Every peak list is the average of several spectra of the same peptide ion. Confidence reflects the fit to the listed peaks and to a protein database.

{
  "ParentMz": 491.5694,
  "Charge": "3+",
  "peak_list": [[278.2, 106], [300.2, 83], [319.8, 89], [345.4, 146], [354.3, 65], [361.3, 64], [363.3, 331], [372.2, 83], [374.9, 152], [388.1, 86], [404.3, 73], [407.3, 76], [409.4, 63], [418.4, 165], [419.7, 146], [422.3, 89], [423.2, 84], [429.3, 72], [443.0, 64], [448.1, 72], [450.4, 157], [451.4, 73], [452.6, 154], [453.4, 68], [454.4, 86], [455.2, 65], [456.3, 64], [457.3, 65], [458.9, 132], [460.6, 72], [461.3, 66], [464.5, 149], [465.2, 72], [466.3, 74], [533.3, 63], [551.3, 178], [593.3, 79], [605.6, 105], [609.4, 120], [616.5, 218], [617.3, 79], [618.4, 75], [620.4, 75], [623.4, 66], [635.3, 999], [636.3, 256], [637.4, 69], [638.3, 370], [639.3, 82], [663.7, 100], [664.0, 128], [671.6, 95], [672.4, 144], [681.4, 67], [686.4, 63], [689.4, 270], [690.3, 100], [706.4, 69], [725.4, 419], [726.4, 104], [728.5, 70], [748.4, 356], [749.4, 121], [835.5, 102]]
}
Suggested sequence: KDDLYLSSEQM(+15.99)K (99%)
PTMs: oxidation on M11
Source protein: Ribonuclease R (rnr, P21499)
Stretches of unproven order: K1-Y5, Q10-K12
Assigned peaks:
* 422.3 = y3
* 551.3 = y4
* 638.3 = y5
* 319.8 = y5++
* 725.4 = y6
* 363.3 = y6++
* 419.7 = y7++
* 635.3 = b5
* 748.4 = b6
* 374.9 = b6++
* 835.5 = b7
* 418.4 = b7++
* 533.3 = y4-H2O
* 620.4 = y5-H2O
* 664.0 = b11++ or y11-H2O++
* 636.3 = b5 iso1
* 639.3 = y5 iso1
* 726.4 = y6 iso1
* 749.4 = b6 iso1

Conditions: The sample comes from Escherichia coli. Fragmentation | CID. Fragment tolerance: 0.5 m/z.